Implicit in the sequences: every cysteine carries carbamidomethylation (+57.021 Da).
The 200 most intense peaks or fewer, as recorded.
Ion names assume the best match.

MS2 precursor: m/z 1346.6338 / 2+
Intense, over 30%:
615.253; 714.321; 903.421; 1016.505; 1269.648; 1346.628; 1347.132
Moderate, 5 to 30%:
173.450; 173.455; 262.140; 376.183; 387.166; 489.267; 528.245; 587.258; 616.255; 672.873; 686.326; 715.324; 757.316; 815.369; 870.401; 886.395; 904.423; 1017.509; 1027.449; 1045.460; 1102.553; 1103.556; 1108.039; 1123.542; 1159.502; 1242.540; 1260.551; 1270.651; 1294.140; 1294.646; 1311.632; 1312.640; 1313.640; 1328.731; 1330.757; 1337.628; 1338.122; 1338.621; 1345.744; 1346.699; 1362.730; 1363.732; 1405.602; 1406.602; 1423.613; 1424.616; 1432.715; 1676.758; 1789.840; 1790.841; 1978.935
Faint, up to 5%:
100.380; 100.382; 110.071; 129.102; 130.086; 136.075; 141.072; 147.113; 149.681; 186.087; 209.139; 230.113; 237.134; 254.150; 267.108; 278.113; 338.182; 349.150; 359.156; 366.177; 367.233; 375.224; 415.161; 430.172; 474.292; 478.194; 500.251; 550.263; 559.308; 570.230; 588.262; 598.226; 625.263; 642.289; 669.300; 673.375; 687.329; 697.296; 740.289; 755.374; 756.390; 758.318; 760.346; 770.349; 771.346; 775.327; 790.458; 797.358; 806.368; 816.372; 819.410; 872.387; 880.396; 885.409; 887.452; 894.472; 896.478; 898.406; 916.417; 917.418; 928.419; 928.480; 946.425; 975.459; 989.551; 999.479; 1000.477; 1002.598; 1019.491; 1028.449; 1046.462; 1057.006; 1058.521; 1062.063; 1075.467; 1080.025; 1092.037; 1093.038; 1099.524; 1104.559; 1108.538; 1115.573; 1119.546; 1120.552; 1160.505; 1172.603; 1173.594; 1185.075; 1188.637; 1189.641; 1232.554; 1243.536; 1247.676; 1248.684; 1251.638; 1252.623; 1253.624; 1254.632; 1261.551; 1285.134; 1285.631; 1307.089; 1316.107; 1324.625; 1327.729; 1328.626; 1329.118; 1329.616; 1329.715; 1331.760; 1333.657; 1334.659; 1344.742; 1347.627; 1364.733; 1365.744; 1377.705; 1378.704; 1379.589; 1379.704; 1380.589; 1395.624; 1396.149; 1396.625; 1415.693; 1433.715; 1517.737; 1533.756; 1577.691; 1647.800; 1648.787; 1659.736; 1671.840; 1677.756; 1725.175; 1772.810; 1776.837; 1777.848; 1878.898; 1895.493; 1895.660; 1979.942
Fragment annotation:
m/z 147.11: y1 +K
m/z 262.14: y2 +D
m/z 376.18: y3 +N
m/z 489.27: y4 +L
m/z 806.37: y7 +N(-nh3)GY
m/z 903.42: y8 +P
m/z 1016.51: y9 +L
m/z 1115.57: y10 +V
m/z 1172.60: y11 +G
m/z 1269.65: y12 +P
m/z 1432.72: y13 +Y
m/z 1533.76: y14 +T
m/z 1647.80: y15 +N
m/z 1776.84: y16 +E
m/z 1978.94: y18 +TT
m/z 1108.04: y20 2+ +HV
m/z 186.09: b2 +AN
m/z 349.15: b3 +Y
m/z 478.19: b4 +E
m/z 615.25: b5 +H
m/z 714.32: b6 +V
m/z 815.37: b7 +T
m/z 916.42: b8 +T
m/z 1045.46: b9 +E
m/z 1159.50: b10 +N
m/z 1260.55: b11 +T
m/z 1423.61: b12 +Y
m/z 1577.69: b14 +PG
m/z 1676.76: b15 +V
m/z 1789.84: b16 +L
m/z 129.10: y1-H2O
m/z 130.09: y1-NH3
m/z 359.16: y3-NH3
m/z 885.41: y8-H2O
m/z 886.40: y8-NH3
m/z 999.48: y9-NH3
m/z 1251.64: y12-H2O
m/z 1252.62: y12-NH3
m/z 1415.69: y13-NH3
m/z 1099.52: y20-NH3 2+
m/z 598.23: b5-NH3
m/z 697.30: b6-NH3
m/z 797.36: b7-H2O
m/z 898.41: b8-H2O
m/z 1027.45: b9-H2O
m/z 1242.54: b11-H2O
m/z 1405.60: b12-H2O
m/z 1659.74: b15-NH3
m/z 1772.81: b16-NH3
m/z 587.26: a5
m/z 686.33: a6
m/z 1232.55: a11
m/z 1395.62: a12
m/z 1337.63: precursor-H2O 2+
m/z 1338.12: precursor-NH3 2+
m/z 1346.63: precursor 2+
m/z 209.14: int HV-CO
m/z 237.13: int HV
m/z 254.15: int PGV
m/z 267.11: int EH
m/z 278.11: int NY
m/z 338.18: int HVT
m/z 366.18: int EHV
m/z 367.23: int PGVL
m/z 415.16: int PN(-nh3)GY
m/z 430.17: int YEH
m/z 528.25: int PN(-nh3)GYL
m/z 642.29: int PN(-nh3)GYLN
m/z 110.07: H immonium
m/z 136.08: Y immonium
m/z 588.26: a5 isotope
m/z 616.26: b5 isotope
m/z 687.33: a6 isotope
m/z 715.32: b6 isotope
m/z 816.37: b7 isotope
m/z 904.42: y8 isotope
m/z 917.42: b8 isotope
m/z 1000.48: y9-NH3 isotope
m/z 1017.51: y9 isotope
m/z 1028.45: b9-H2O isotope
m/z 1046.46: b9 isotope
m/z 1108.54: y20 2+ isotope
m/z 1160.51: b10 isotope
m/z 1243.54: b11-H2O isotope
m/z 1253.62: y12-NH3 isotope
m/z 1261.55: b11 isotope
m/z 1270.65: y12 isotope
m/z 1338.62: precursor-NH3 2+ isotope
m/z 1347.13: precursor 2+ isotope
m/z 1347.63: precursor 2+ 2nd isotope
m/z 1396.63: a12 isotope
m/z 1406.60: b12-H2O isotope
m/z 1424.62: b12 isotope
m/z 1433.72: y13 isotope
m/z 1677.76: b15 isotope
m/z 1777.85: y16 isotope
m/z 1790.84: b16 isotope
m/z 1979.94: y18 isotope
Sequences that fit:
- ANYEHVTTENTYPGVLPN(-nh3)GYLNDK | likely

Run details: The study covers Sulfurospirillum multivorans and Sulfurospirillum cavolei NBRC 109482. Cells lysed by bead mill; crude extract run briefly into SDS gel, band excised, reduced, alkylated, trypsin digested, ZipTip desalted; nano-LC C18 90 min gradient, Orbitrap Fusion DDA with HCD. Sample conditions: material: cells; extract: crude extract, short SDS gel cleanup. The enzyme used for digestion was trypsin. The fragmentation method was HCD, and the measurements were made on Orbitrap Fusion.